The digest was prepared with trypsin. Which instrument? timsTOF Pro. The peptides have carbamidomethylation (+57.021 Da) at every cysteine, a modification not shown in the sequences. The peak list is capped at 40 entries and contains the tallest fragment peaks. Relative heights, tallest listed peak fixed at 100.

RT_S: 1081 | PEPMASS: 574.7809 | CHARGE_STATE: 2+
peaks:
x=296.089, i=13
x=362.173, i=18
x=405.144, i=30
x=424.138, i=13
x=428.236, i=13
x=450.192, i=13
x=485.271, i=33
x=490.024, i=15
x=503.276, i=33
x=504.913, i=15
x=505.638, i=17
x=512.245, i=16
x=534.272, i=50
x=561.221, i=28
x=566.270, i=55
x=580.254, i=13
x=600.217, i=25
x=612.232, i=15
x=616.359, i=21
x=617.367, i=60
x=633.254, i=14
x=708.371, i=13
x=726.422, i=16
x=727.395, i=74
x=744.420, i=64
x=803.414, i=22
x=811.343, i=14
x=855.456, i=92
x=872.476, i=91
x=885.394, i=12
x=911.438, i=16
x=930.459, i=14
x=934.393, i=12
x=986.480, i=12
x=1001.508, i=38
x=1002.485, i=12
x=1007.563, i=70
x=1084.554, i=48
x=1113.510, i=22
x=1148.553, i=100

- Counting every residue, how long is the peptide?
  A total of 9 residues.

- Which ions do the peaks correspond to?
  503.276: y4
616.359: y5 +I
744.420: y6 +Q
872.476: y7 +Q
1001.508: y8 +E
405.144: b3 +M[Oxidation]EQ
485.271: y4-H2O
727.395: y6-NH3
855.456: y7-NH3
428.236: y7-NH3(2+)
566.270: precursor-NH3(2+)
1148.553: precursor

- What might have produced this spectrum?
  M[Oxidation]EQQIDQIK
P(correct): 99%

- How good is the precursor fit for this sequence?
  The mass error is -6.2 ppm, as the calculated m/z is 574.7844.